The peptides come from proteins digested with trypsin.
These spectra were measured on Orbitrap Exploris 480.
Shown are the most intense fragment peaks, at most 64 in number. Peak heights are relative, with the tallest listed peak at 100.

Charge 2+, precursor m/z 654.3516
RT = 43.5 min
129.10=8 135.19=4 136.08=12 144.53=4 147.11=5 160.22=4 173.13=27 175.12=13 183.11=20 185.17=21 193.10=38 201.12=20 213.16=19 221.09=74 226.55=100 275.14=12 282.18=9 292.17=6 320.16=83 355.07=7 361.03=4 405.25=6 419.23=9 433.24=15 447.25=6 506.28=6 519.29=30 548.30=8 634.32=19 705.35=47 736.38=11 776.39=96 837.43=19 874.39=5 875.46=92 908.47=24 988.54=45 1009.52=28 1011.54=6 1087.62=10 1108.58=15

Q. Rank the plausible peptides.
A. GYVIVAADTTAAR
Chance of being right: 99%
Next best: none in contention

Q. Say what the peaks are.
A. 136.08 is immonium Y; 175.12 is y1+; 185.17 is VI-CO internal; 193.10 is a2+; 213.16 is VI internal; 221.09 is b2+; 292.17 is a3+; 320.16 is b3+; 405.25 is a4+; 433.24 is b4+; 519.29 is y5+; 634.32 is y6+; 705.35 is y7+; 776.39 is y8+; 875.46 is y9+; 988.54 is y10+; 1087.62 is y11+